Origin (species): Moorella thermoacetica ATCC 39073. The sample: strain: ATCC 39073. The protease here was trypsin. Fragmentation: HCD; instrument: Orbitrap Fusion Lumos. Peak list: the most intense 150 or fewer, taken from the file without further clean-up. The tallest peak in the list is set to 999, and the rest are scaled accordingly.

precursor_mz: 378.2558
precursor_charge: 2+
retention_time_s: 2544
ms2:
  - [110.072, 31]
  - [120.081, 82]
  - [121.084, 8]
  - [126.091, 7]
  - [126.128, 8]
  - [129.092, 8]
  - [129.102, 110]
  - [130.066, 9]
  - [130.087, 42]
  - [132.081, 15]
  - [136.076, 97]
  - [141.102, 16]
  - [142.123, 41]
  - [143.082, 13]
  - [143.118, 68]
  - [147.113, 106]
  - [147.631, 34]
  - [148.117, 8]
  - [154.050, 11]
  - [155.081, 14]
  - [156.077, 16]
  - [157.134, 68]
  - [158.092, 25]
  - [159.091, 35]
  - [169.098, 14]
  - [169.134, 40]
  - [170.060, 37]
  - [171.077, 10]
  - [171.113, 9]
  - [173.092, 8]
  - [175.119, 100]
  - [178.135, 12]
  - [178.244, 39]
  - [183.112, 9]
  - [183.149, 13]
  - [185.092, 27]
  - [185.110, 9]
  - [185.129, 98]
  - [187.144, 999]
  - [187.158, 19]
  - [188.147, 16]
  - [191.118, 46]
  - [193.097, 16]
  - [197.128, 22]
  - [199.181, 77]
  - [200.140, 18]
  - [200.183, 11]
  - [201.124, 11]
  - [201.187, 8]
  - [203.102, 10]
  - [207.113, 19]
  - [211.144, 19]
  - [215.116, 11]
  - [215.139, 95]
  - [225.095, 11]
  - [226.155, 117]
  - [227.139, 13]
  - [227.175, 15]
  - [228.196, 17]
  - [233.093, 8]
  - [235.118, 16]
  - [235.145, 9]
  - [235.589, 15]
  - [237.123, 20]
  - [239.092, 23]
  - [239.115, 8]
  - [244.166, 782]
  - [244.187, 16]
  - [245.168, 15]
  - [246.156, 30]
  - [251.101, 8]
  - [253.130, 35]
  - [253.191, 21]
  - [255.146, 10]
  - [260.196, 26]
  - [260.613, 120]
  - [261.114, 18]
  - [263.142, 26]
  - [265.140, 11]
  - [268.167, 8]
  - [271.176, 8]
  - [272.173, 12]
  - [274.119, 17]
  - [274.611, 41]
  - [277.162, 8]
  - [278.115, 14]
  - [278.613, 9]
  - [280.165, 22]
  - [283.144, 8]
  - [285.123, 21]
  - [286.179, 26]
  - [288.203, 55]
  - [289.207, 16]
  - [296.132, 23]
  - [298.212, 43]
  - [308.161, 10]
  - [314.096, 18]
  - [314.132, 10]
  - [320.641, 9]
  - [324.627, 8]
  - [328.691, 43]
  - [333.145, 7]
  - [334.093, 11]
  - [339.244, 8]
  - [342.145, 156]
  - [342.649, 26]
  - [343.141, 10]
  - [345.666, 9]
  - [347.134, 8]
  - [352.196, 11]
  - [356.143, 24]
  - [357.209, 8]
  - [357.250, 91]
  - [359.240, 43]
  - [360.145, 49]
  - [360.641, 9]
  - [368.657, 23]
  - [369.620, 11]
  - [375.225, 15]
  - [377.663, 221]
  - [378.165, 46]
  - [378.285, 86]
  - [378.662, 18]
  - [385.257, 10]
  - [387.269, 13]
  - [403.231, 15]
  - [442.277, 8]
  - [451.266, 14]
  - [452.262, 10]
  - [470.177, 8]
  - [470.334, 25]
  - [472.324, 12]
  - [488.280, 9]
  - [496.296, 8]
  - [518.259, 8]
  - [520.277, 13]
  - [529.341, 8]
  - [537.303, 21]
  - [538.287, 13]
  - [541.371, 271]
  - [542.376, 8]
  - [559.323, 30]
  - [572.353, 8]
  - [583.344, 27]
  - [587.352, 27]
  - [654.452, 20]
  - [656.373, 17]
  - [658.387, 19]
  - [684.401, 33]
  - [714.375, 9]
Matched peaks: y1 +K 147.113; y2 +P 244.166; y3 +L 357.250; y4 +L 470.334; y5 +A 541.371; y6 +I 654.452; b2 +TI 215.139; b3 +A 286.179; y1-H2O 129.102; y1-NH3 130.087; y2-H2O 226.155; y2-NH3 227.139; b2-H2O 197.128; b3-H2O 268.167; a2 187.144; internal IA-CO 157.134; internal LP-CO 183.149; internal IA 185.129; internal LL-CO 199.181; internal LP 211.144; internal LL 227.175; internal IAL 298.212; y1 isotope 148.117; a2 isotope 188.147; internal LL-CO isotope 200.183; y2 isotope 245.168; y5 isotope 542.376
Best candidate: TIALLPK [0.99]
Mods: none; Formula: C36H66N8O9; Theoretical neutral mass: 754.4953 Da; Precursor error: +2.3 ppm; Cleavages seen: 6 of 6; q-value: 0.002; Source protein: Nitrogen regulatory protein P-II (Moth_0193, Q2RM11); Location: 52-58; Peptide ends: one end was not made by the enzyme